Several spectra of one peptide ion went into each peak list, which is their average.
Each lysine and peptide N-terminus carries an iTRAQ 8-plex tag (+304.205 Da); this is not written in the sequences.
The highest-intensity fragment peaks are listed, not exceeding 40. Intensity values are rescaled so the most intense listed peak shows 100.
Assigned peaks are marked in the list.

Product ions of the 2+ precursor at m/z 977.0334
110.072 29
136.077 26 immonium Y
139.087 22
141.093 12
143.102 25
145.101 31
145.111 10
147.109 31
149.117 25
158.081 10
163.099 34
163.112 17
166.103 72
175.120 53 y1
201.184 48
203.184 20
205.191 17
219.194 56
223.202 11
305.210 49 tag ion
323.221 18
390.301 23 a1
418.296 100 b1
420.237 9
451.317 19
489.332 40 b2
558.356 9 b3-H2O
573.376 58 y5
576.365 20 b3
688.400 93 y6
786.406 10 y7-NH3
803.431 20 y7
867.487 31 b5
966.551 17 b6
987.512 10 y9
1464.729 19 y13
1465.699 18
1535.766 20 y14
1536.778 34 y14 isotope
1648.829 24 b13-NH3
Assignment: IASYQVSPN[Deamidated]DVVSIR
Certainty: 99%
Also possible: none found
PTMs: deamidation on N9
Monoisotopic mass: 1952.0522 Da
Share of listed intensity explained: 55%
Residues whose order the peaks leave open: Y4-Q5, S7-P8, V11-I14

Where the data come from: Taxonomy: Escherichia coli. Precursors were fragmented using HCD.